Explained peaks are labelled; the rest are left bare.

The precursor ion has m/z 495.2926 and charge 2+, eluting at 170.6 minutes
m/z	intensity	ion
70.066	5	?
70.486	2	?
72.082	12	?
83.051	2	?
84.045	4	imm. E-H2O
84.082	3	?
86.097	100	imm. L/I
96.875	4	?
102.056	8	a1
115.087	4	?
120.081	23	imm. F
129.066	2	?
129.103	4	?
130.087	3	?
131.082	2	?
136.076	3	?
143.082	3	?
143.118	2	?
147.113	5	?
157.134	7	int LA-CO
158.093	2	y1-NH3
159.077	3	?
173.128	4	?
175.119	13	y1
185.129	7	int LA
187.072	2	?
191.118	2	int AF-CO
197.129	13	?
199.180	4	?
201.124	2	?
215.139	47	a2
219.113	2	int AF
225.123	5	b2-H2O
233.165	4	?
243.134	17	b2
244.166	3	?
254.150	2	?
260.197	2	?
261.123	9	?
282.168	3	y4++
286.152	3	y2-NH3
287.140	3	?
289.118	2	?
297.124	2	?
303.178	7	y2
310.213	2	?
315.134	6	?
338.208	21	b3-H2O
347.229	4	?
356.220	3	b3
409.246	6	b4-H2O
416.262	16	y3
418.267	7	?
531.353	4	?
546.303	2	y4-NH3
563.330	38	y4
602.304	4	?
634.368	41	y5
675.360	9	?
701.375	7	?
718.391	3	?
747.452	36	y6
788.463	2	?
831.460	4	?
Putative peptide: EILAFLQR
Confidence: 0.99
Chemical formula: C46H76N12O12 | Monoisotopic mass: 988.5706 Da | Matched intensity: 72%

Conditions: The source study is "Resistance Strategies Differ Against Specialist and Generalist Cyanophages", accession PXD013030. Digestion enzyme: trypsin. MS2 spectra: HCD, acquired on Q Exactive.